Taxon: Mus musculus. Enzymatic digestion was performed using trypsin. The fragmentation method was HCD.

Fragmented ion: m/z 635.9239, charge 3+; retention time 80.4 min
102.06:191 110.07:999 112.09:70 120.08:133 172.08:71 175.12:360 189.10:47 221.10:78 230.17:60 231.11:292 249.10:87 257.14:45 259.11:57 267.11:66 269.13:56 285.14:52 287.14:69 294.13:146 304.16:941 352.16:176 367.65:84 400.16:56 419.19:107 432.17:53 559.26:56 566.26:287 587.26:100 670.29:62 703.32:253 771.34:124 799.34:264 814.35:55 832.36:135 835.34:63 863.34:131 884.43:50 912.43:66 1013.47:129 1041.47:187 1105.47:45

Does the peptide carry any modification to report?
Yes. Modification list: acetylation on the N-terminus, phosphorylation on S1 and oxidation on M6.

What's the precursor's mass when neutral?
Neutral mass = 3 × (m/z − 1.00728) = 1904.750 Da.

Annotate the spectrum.
175.12 is y1 +R, 304.16 is y2 +E, 419.19 is y3 +D, 566.26 is y4 +F, 703.32 is y5 +H, 352.16 is y5^2+, 832.36 is y6 +E, 287.14 is y2-NH3, 814.35 is y6-H2O, 259.11 is b2-H3PO4, 587.26 is b5-H3PO4, 294.13 is b5-H3PO4^2+, 367.65 is b6-H3PO4^2+, 863.34 is b7-H3PO4, 432.17 is b7-H3PO4^2+, 1105.47 is b9-H3PO4, 249.10 is internal EH-H2O, 257.14 is internal HF-CO, 267.11 is internal EH, 285.14 is internal HF, 400.16 is internal HFD, 102.06 is imm(E), 110.07 is imm(H), 112.09 is imm(R-NH3), 120.08 is imm(F)

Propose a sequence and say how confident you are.
(ac)-S(ph)FGRDM(ox)ELEHFDER (99%)

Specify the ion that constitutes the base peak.
The peak at m/z 110.07 belongs to imm(H), i.e. the immonium ion of histidine.